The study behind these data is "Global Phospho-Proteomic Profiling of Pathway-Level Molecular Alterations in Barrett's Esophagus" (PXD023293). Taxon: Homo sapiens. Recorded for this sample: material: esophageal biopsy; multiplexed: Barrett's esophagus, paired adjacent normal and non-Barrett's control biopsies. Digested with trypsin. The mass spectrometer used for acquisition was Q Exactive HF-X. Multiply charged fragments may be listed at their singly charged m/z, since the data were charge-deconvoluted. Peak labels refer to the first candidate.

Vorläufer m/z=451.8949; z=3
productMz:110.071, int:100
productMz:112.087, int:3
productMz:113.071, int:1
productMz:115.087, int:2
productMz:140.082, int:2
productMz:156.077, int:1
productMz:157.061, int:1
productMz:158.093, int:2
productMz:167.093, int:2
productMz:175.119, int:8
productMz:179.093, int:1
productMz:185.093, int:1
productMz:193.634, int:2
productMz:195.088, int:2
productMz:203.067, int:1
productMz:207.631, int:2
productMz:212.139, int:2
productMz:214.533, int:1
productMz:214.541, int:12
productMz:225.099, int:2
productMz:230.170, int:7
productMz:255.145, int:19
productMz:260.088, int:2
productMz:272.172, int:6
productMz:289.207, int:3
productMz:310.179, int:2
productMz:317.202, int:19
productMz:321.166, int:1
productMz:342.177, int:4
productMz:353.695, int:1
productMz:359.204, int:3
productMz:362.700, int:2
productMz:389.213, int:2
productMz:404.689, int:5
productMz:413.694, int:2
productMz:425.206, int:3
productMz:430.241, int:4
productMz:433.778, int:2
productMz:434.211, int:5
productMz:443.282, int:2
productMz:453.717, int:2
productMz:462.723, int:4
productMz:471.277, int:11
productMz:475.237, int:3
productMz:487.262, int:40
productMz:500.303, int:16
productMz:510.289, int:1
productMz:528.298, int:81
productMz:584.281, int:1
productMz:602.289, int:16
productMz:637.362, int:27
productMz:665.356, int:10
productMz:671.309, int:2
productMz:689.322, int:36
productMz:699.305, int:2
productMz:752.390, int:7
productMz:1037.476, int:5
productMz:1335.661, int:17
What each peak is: y1 175.119, y2 272.172, y3 359.204, y4 430.241, y5 487.262, y6 602.289, y7 689.322, y8^2+ 413.694, y11 1037.476, b1 317.202, b3 471.277, b4 528.298, b5 665.356, b6 752.390, b7^2+ 434.211, b8^2+ 462.723, y1-NH3 158.093, y2-NH3 255.145, y3-NH3 342.177, y6-H2O 584.281, y7-H2O 671.309, y8-H2O^2+ 404.689, b4-H2O 510.289, b7-H2O^2+ 425.206, b8-H2O^2+ 453.717, a1 289.207, a3 443.282, a4 500.303, a5 637.362, GH-CO internal 167.093, SP internal 185.093, GH internal 195.088, SD internal 203.067, HS internal 225.099, SDG internal 260.088, immonium H 110.071, immonium R-NH3 112.087, whole tag 230.170
Rank 1: [+229.1629]-SPGGHSDGASPR, probability 0.99
Elemental formula: C52[13C]4H89N18[15N]O20
Theoretical neutral mass: 1352.6636 Da
Precursor error: -0.5 ppm
Explained intensity: 88%
Backbone bonds with an ion: 10 of 11
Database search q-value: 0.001
Protein: Tensin-2 (TNS2, Q63HR2)
Position in protein: 991-1002
Observed mass: 1352.663 Da
Stretches of unproven order: P2-G3